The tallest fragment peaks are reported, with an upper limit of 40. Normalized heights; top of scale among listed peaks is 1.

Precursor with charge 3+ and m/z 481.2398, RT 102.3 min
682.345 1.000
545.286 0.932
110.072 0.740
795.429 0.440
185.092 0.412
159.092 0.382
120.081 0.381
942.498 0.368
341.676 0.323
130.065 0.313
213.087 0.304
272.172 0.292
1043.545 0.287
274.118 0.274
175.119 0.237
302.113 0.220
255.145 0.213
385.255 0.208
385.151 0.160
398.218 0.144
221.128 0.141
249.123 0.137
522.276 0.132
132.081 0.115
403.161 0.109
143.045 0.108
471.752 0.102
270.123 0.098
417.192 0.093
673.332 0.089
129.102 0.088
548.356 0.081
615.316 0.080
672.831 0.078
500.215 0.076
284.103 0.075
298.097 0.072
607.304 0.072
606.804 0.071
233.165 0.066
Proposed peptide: PDWTFLHC(+57.02)LPR
Conf.: 0.99
Alternatives: none
Molecular formula: C67H96N18O16S
Intensity explained: 89%
Backbone bonds with an ion: 10 of 10
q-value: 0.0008
From protein: ornithine carbamoyltransferase (A0A8P4GFH9)
Position in protein: 270-280
Neutral mass: 1440.698 Da
Identified fragments:
H immonium: 110.072
F immonium: 120.081
W immonium: 159.092
y1: 175.119
a2: 185.092
b2: 213.087
internal TF-CO: 221.128
internal TF: 249.123
y2-NH3: 255.145
y2: 272.172
internal DW-CO: 274.118
internal HC(+57.02): 298.097
internal DW: 302.113
y5²⁺: 341.676
internal DWT-H2O: 385.151
y3: 385.255
y6²⁺: 398.218
internal DWT: 403.161
y7²⁺: 471.752
b4: 500.215
y8²⁺: 522.276
y4: 545.286
y9-NH3²⁺: 606.804
y9-NH3²⁺+i: 607.304
y9²⁺: 615.316
y10²⁺: 672.831
y10²⁺+i: 673.332
y5: 682.345
y6: 795.429
y7: 942.498
y8: 1043.545

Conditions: Biological source: Dicentrarchus labrax. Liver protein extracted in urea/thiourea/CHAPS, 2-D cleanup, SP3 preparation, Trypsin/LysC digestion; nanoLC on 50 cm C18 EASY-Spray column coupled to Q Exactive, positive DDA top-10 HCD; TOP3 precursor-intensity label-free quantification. Sample details: material: liver; time: 85 days of feeding. Proteins were digested with trypsin. Spectra were acquired on Q Exactive.